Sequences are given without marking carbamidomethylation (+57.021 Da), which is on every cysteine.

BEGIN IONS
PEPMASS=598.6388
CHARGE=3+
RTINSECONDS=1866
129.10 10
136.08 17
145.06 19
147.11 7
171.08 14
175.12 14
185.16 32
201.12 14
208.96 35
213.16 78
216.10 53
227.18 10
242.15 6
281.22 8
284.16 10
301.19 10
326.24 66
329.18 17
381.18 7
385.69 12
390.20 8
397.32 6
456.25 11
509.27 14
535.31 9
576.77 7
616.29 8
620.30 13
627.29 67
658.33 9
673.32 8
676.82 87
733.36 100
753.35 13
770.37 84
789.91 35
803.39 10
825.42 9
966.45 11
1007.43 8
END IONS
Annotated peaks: 175.12 y1, 535.31 y4, 576.77 y9^2, 627.29 y10^2, 676.82 y11^2, 733.36 y12^2, 789.91 y13^2, 825.42 y14^2, 145.06 b2, 216.10 b3, 329.18 b4, 1007.43 y8-NH3, 301.19 a4, 185.16 int LV-CO, 201.12 int VT, 213.16 int LV, 227.18 int LL, 242.15 int GAL, 326.24 int LLV
Assignment: SGALLVTQCEAEGFRR
Confidence: near certain, 99%
Other contenders: none found
PTMs: only the fixed ones | Calculated monoisotopic mass: 1792.8890 Da | Precursor error: +3.1 ppm | Explained intensity: 67% | Backbone bonds with an ion: 8 of 15 | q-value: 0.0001 | Order taken from the database: S1-G2, Q8-E12, G13-R15

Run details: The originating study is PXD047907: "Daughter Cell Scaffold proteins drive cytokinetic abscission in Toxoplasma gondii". Material from Toxoplasma gondii GT1 was analysed. Sample details: material: tachyzoites. Digestion: trypsin. The spectra were recorded on Q Exactive.